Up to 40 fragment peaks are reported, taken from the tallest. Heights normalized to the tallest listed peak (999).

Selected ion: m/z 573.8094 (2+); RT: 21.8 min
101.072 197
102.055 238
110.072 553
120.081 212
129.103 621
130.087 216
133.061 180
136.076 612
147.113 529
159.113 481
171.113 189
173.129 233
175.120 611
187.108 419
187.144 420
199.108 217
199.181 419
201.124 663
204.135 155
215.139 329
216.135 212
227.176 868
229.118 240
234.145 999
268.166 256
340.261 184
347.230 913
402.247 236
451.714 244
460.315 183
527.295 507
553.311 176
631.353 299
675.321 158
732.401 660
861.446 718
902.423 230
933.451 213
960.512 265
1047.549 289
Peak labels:
101.072,immonium Q
102.055,immonium E
159.113,a2
175.120,y1
187.108,b2
268.166,b3-H2O
402.247,y4
631.353,y6
732.401,y7
861.446,y8
960.512,y9
1047.549,y10
Sequence: VSVETTQGLGR - firm
PTMs: none
Molecular formula: C47H83N15O18
Calculated mass: 1145.6041 Da
Explained intensity: 30%
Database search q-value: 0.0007
Cleavage: one end was not made by the enzyme
Order taken from the database: T6-Q7, G8-G10

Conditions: The protease used was trypsin. Spectra were acquired on Q Exactive.